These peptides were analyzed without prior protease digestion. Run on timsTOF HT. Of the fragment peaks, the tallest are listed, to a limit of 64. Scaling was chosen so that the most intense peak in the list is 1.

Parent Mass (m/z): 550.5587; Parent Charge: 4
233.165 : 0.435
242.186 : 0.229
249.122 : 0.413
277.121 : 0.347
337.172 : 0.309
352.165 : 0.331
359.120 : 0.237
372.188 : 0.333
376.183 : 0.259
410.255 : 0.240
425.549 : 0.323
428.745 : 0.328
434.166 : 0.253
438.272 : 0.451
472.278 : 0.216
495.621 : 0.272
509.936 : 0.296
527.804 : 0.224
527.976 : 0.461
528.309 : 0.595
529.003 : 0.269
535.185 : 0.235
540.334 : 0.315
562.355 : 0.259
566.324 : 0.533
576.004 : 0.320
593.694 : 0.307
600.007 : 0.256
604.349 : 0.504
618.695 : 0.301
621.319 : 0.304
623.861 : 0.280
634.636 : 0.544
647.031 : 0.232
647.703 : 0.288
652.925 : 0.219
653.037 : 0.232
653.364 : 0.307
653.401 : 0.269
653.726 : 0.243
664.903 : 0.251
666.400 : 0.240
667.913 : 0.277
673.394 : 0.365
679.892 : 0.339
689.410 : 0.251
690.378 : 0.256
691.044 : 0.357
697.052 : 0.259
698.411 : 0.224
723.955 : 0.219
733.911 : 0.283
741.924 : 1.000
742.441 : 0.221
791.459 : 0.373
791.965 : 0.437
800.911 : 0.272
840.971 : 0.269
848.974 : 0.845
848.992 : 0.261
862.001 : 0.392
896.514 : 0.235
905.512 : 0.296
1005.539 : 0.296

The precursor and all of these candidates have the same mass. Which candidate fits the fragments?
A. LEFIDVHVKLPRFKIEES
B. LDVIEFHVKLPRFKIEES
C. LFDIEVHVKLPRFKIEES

A = LEFIDVHVKLPRFKIEES. Count of matched b and y ions: 11 for A, 5 for B and 9 for C.

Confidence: almost certain, 99%
Ion assignments:
1005.539,y8
623.861,y10++
673.394,y11++
741.924,y12++
791.459,y13++
527.976,y13+++
848.974,y14++
566.324,y14+++
905.512,y15++
653.037,y16+++
862.001,b14++
896.514,y15-H2O++
372.188,b3-H2O
528.309,y13+++ 13C
791.965,y13++ 13C